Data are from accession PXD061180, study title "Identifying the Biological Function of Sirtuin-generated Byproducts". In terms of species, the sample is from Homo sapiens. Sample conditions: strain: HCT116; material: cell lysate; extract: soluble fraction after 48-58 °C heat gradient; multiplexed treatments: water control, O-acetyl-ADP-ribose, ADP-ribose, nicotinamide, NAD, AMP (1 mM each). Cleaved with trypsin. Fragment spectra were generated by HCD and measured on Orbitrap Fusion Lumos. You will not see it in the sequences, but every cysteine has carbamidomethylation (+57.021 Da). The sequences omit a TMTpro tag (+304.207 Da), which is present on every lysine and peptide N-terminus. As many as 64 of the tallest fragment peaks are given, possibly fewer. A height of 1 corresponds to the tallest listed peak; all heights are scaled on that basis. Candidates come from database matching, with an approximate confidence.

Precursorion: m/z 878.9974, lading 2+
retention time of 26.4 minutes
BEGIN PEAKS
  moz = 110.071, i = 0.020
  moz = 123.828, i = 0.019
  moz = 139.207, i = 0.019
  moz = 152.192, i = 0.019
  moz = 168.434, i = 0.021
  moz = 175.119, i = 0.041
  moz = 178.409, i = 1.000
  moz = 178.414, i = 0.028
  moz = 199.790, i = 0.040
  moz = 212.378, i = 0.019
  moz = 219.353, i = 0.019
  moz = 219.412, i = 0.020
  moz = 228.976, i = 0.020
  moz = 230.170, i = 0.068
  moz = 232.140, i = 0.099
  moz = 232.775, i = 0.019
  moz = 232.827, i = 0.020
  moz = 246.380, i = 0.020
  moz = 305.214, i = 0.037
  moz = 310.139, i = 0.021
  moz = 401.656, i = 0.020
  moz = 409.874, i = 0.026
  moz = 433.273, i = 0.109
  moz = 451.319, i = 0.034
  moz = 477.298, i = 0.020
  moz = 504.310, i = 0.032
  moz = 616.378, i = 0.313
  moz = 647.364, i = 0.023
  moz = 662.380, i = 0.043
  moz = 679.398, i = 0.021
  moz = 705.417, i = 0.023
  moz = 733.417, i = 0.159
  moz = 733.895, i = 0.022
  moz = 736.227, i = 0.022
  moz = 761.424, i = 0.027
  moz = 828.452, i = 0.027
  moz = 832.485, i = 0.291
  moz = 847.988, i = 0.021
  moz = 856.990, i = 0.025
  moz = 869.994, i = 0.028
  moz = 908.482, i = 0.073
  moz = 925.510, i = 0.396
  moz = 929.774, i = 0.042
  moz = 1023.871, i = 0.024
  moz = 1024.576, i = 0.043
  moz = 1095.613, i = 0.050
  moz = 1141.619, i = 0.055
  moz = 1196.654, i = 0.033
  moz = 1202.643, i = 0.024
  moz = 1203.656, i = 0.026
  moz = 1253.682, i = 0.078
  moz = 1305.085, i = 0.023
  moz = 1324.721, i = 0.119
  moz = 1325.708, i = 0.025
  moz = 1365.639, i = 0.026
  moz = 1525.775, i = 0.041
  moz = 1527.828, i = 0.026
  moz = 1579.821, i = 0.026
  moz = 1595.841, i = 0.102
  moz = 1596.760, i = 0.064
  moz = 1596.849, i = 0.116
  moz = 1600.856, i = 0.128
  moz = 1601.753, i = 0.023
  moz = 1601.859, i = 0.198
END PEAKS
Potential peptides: {"QAGTAVPPDVQTLR": "99%"}
Modified residues: only the fixed ones; Intensity explained: 43%; Bond coverage: 9 of 13; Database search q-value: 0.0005; From protein: Coiled-coil domain-containing protein 22 (CCDC22, O60826); Position in protein: 14-27; Protein's organism: Homo sapiens; Observed mass: 1755.980 Da; Order not fixed by the main ion series: P8-D9, V10-L13
Matched peaks: 175.119 y1, 305.214 intact tag, 310.139 internal PPD, 433.273 b1, 504.310 b2, 616.378 y5, 662.380 b4, 705.417 a5, 733.417 b5, 828.452 y7, 832.485 b6, 869.994 precursor-H2O^2, 908.482 y8-NH3, 925.510 y8, 1024.576 y9, 1095.613 y10, 1141.619 b9, 1196.654 y11, 1253.682 y12, 1324.721 y13